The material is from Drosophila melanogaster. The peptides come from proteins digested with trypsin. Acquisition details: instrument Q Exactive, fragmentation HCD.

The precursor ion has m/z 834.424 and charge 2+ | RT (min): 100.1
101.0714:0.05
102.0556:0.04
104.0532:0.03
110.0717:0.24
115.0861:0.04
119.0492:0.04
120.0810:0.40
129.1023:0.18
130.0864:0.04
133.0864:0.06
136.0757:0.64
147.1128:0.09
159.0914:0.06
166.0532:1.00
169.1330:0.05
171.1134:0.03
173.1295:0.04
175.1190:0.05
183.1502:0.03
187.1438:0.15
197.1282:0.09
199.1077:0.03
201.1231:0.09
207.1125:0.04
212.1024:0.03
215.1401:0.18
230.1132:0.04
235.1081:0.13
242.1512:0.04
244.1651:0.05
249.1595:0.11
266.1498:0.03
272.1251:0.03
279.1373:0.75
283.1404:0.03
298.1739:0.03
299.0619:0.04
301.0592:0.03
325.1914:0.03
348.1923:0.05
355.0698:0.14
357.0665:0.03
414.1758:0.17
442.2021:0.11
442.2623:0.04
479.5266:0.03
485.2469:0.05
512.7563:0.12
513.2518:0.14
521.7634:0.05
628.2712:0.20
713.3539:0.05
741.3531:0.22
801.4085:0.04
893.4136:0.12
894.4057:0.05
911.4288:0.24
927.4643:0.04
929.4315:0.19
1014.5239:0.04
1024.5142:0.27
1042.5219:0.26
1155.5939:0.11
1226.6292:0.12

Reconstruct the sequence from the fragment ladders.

Precursor m/z 834.424, charge 2+, neutral mass 1666.833 Da.

y ladder from the C-terminus, baseline water + proton = 19.018:
y1 166.0532: +147.0354 = M(+15.99)
y2 279.1373: +113.0841 = L/I
y3 442.2021: +163.0648 = Y
Mass difference, last y ion to MH+: 1225.64 = unidentified residues

The b ladder begins at 1.007 (a proton) and is read from the N-terminus:
b ion 414.1758: +413.1685 = unidentified residues
b ion 513.2518: +99.0760 = V
b ion 628.2712: +115.0194 = D
b ion 741.3531: +113.0819 = L/I
b ion 929.4315: +188.0784 = a gap, perhaps G + M, or S + T
b ion 1042.5219: +113.0904 = L/I
b ion 1155.5939: +113.0720 = L/I
b ion 1226.6292: +71.0353 = A
Delta mass, final b ion to full peptide (MH+ minus water): 423.20 = unidentified residues

Putting the steps together: [gap 413.1685]VDL[gap 188.0784]LLAYLM(+15.99). This is not a full sequence. Read L as L or I.

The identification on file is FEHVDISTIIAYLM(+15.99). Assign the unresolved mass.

413.1685 = FEH (calculated 413.170)
188.0784 = ST (calculated 188.080)
The whole peptide comes to 1666.828 Da, against 1666.833 measured.

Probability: 0.99
Fragment matches: 166.0532 -> y(1), 279.1373 -> y(2), 136.0757 -> imm(Y), 120.0810 -> imm(F), 1024.5142 -> b(9)-H2O, 1042.5219 -> b(9), 911.4288 -> b(8)-H2O, 110.0717 -> imm(H), 741.3531 -> b(6), 628.2712 -> b(5), 929.4315 -> b(8), 215.1401 -> y(2)-CH4SO, 414.1758 -> b(3), 513.2518 -> b(4), 235.1081 -> internal-AY, 1226.6292 -> b(11), 512.7563 -> b(9)-H2O²⁺, 1155.5939 -> b(10), 442.2021 -> y(3), 201.1231 -> internal-IS, 521.7634 -> b(9)²⁺, 485.2469 -> a(4), 348.1923 -> internal-IAY, 1014.5239 -> a(9), 102.0556 -> imm(E), 173.1295 -> internal-IS-CO, 207.1125 -> internal-AY-CO, 104.0532 -> imm(M)